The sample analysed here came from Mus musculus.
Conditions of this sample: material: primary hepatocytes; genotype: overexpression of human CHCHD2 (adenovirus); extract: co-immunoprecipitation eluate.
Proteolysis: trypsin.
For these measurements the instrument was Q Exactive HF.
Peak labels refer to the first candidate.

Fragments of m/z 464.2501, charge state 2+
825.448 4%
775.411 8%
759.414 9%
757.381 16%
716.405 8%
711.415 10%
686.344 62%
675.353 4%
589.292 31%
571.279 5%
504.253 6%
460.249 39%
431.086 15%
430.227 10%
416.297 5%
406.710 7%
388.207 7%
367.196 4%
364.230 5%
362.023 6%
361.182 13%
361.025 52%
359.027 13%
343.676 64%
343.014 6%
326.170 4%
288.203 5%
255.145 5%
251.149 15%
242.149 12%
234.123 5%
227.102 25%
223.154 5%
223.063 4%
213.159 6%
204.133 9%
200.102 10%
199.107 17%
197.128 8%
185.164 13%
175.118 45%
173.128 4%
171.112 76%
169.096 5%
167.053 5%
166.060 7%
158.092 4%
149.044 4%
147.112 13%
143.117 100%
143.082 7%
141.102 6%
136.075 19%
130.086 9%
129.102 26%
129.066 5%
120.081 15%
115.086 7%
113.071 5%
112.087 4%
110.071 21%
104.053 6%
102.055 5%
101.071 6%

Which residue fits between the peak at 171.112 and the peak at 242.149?
It works out to 71.037, which fits alanine (A) (residue mass 71.037).

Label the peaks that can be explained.
175.118 is y1 +R, 361.182 is y3 +AD, 460.249 is y4 +V, 589.292 is y5 +E, 686.344 is y6 +P, 343.676 is y6(2+), 757.381 is y7 +A, 171.112 is b2 +GL, 242.149 is b3 +A, 158.092 is y1-17, 571.279 is y5-18, 143.117 is a2, 141.102 is internal AP-28, 169.096 is internal AP, 199.107 is internal PE-28, 227.102 is internal PE, 326.170 is internal PEV, 102.055 is imm E, 112.087 is imm R-17

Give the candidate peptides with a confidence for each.
GLAPEVADR (prob. 99%)

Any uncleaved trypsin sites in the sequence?
Missed sites: 0.

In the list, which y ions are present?
y1, y3, y4, y5, y6 and y7.

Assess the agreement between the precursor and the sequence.
That is an error of +3.8 ppm, since the calculated m/z is 464.2483.

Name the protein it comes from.
Histidine--tRNA ligase, cytoplasmic (Hars1, Q61035), residues 258 to 266 (not unique: other genes encoding it, 1).